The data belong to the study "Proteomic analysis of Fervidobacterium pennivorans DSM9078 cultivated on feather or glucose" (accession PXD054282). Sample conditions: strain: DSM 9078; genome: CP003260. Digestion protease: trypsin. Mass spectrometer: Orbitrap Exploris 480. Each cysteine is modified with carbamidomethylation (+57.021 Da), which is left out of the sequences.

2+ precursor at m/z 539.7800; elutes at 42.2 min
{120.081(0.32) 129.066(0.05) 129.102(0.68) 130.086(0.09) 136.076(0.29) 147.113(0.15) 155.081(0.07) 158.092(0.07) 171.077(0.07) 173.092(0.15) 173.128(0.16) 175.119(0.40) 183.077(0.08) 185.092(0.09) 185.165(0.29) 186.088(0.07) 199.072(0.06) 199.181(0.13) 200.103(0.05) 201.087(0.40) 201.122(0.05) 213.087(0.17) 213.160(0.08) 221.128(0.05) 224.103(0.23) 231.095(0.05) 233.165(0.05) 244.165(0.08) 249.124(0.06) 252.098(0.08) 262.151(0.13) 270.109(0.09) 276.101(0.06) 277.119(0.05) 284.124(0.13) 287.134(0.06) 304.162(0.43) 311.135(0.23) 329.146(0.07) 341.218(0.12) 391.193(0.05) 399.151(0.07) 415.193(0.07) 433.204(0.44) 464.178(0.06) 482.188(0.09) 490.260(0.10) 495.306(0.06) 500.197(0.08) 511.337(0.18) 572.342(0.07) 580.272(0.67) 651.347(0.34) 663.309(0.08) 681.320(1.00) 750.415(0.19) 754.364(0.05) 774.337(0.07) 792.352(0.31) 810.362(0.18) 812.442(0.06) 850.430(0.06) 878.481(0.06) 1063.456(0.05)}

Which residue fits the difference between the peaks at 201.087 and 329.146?
The spacing comes out at 128.059. That corresponds to glutamine (Q), residue mass 128.059.

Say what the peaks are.
120.081 is imm F; 158.092 is y1-17; 173.092 is a2; 175.119 is y1; 183.077 is b2-18; 201.087 is b2; 262.151 is y2; 311.135 is b3-18; 329.146 is b3; 341.218 is internal-QVI; 391.193 is y3; 651.347 is y5; 750.415 is y6; 878.481 is y7

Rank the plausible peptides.
EAQVIFESR
Reliability: near certain, 99%

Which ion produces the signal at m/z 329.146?
The m/z 329.146 peak is b3, meaning the first 3 residues (EAQ), charge 1+.

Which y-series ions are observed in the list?
y1, y2, y3, y5, y6 and y7.

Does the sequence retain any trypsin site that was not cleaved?
Zero.